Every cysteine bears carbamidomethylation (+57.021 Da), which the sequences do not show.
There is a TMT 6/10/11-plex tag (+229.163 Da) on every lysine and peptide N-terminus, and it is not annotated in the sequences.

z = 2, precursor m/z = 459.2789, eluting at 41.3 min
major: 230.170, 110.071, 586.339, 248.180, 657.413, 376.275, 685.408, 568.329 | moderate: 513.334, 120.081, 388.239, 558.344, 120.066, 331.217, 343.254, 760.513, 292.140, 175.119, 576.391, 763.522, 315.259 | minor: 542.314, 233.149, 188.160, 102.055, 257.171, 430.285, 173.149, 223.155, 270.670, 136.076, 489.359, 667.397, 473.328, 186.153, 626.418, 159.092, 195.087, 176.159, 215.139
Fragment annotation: y1 (120.066) | y2 (233.149) | b1 (331.217) | b2 (388.239) | b4 (586.339) | b5 (685.408) | y1-H2O (102.055) | y2-H2O (215.139) | b4-H2O (568.329) | b5-H2O (667.397) | a4 (558.344) | a5 (657.413) | intact tag (230.170)
Top hit: TGPTVIT, fairly high, 95%
Calculated monoisotopic mass: 916.5432 Da
Matched intensity: 46%
Backbone bonds with an ion: 5 of 6
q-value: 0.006
Protein match: Phosphoglucomutase 1 (efcab7, A0A669DU65)
Residues: 566-572
Organism: Oreochromis niloticus
Observed mass: 916.543 Da

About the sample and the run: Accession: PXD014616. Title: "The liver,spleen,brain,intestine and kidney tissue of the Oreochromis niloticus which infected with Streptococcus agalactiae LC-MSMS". The sample is from Oreochromis niloticus niloticus. The protease here was trypsin. Spectra from Q Exactive, fragmentation method HCD.